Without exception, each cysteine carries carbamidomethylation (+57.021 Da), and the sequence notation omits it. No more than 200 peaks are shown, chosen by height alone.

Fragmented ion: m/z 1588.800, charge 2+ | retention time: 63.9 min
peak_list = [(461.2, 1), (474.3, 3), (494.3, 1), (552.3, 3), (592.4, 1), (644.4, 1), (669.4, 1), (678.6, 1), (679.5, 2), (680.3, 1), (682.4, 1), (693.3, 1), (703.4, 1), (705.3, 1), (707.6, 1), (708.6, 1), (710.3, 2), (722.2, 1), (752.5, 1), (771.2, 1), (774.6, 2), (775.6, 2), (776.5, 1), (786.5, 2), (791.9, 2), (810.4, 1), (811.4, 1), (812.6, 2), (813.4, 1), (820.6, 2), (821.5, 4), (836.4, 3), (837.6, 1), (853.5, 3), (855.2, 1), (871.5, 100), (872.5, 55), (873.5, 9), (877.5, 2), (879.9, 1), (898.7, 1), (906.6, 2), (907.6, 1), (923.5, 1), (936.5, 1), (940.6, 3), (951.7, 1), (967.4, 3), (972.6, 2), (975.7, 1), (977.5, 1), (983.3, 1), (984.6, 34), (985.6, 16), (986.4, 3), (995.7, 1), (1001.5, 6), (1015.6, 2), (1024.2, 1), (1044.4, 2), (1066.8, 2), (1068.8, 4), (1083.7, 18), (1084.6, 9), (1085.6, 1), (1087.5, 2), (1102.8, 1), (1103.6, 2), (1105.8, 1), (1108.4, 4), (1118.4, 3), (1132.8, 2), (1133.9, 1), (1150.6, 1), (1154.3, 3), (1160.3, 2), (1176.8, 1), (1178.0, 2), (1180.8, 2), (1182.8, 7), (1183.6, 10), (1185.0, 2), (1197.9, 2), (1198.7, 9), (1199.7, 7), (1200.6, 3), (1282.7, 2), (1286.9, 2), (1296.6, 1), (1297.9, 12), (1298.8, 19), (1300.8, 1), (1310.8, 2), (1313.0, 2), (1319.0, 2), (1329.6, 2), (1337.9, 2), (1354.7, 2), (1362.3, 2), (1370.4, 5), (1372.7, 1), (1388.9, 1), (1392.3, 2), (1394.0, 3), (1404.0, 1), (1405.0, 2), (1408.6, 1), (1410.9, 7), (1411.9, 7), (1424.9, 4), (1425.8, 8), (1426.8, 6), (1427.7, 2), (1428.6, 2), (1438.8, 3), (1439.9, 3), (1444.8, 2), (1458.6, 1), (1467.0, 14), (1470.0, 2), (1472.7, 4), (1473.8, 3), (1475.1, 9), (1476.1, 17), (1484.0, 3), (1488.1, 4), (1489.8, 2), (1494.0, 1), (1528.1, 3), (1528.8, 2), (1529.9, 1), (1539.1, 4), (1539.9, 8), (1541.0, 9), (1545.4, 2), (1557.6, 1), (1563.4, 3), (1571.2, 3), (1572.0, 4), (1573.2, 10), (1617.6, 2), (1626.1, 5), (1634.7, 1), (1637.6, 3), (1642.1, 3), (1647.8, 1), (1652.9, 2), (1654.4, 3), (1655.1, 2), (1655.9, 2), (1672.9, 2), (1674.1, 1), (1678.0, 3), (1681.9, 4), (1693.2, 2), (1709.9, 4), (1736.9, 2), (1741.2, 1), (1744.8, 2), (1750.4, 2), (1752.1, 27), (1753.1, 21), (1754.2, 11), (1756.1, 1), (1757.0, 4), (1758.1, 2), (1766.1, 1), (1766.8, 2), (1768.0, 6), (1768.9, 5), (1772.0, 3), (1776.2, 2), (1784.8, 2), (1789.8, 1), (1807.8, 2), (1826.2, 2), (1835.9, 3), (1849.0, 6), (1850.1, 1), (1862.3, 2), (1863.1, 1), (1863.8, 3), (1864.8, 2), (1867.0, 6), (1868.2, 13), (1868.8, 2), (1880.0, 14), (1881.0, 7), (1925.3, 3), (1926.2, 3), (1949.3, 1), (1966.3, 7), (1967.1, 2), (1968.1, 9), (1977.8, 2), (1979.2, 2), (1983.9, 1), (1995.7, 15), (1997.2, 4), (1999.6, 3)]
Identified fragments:
774.6 → y(7)
871.5 → y(8)
984.6 → y(9)
1083.7 → y(10)
1182.8 → y(11)
1297.9 → y(12)
1410.9 → y(13)
1539.9 → y(14)
1752.1 → y(16)
1867.0 → y(17)
820.6 → b(8)
1425.8 → b(13)
1880.0 → b(17)
853.5 → y(8)-H2O
1849.0 → y(17)-H2O
1282.7 → a(12)
872.5 → y(8) 13C
985.6 → y(9) 13C
1084.6 → y(10) 13C
1411.9 → y(13) 13C
1541.0 → y(14) 13C
1753.1 → y(16) 13C
1850.1 → y(17)-H2O 13C
1881.0 → b(17) 13C
Sequences that fit:
1. NIPIIGIVDTNCDPDEIDVVIPANDDAIR	99%
Modified residues: only the fixed ones; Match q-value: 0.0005; Precursor neutral mass: 3175.585 Da; Order not fixed by the main ion series: N1-V8, D9-C12, P14-D15, A23-R29

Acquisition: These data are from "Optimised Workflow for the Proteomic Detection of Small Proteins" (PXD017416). Sample from Bacillus subtilis subsp. subtilis str. 168. Protease for the digest: trypsin. Ion dissociation was performed by CID. Fragment masses are of low resolution, good to about 0.5 m/z.